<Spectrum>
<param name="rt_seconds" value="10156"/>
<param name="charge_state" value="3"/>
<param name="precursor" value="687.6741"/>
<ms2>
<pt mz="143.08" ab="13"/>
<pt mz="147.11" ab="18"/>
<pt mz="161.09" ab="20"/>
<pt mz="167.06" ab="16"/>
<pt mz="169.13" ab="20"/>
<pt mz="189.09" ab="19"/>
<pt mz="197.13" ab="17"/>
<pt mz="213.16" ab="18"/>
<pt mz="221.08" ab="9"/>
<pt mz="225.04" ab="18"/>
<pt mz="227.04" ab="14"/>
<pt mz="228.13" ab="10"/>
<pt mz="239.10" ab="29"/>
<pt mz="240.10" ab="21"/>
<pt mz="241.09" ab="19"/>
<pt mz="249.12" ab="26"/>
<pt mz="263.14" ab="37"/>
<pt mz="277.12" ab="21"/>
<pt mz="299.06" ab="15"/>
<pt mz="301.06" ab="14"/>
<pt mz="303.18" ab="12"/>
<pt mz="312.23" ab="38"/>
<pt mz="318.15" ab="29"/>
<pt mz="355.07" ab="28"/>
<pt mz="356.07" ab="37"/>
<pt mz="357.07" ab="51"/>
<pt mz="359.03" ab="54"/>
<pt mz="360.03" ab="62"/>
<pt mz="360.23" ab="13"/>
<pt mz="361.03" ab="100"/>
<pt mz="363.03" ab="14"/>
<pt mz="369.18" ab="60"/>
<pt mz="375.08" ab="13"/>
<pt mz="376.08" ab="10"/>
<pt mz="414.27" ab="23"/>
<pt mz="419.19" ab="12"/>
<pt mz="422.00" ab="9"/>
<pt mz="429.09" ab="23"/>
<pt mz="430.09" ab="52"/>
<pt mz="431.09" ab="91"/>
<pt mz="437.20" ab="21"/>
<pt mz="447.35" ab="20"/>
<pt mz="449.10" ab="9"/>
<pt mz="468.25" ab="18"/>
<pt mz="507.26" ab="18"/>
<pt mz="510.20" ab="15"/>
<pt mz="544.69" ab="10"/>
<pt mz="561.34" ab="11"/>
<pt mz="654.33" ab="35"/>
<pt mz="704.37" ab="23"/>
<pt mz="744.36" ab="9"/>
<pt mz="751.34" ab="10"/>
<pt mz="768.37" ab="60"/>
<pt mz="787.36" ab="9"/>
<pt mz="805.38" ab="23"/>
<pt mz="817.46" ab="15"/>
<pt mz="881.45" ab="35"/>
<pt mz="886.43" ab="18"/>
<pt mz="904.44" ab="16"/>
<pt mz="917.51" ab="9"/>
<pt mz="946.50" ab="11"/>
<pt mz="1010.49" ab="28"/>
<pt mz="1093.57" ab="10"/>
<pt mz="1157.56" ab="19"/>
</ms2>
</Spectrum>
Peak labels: 147.11 is y1, 161.09 is a2, 189.09 is b2, 318.15 is b3-H2O, 360.23 is y3, 369.18 is int(PVGD), 419.19 is b4-H2O, 437.20 is b4, 468.25 is int(PVGDV), 507.26 is y4, 654.33 is y5, 704.37 is y6-CH4SO, 751.34 is y6-NH3, 768.37 is y6, 787.36 is b8-H2O, 805.38 is b8, 817.46 is y7-CH4SO, 881.45 is y7, 886.43 is b9-H2O, 904.44 is b9, 946.50 is y8-CH4SO, 1010.49 is y8, 1093.57 is y9-CH4SO, 1157.56 is y9
Candidate: TSFTPVGDVFELNFM(+15.99)NVK (very high)
Chemical formula: C94H141N21O29S; Calculated monoisotopic mass: 2059.9925 Da; Error: +3.9 ppm; Share of listed intensity explained: 35%; Order taken from the database: T1-S2, F3-T4, P5-D8, N16-V17

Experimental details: Taxonomy: Homo sapiens. Sample details: strain: HEK293T; material: cells (anti-FLAG immunoprecipitate); treatment: empty vector control; time: 48 h after transfection; extract: glycine eluate, trypsin digest. Protease: trypsin. Note that the data were acquired on Q Exactive with HCD fragmentation.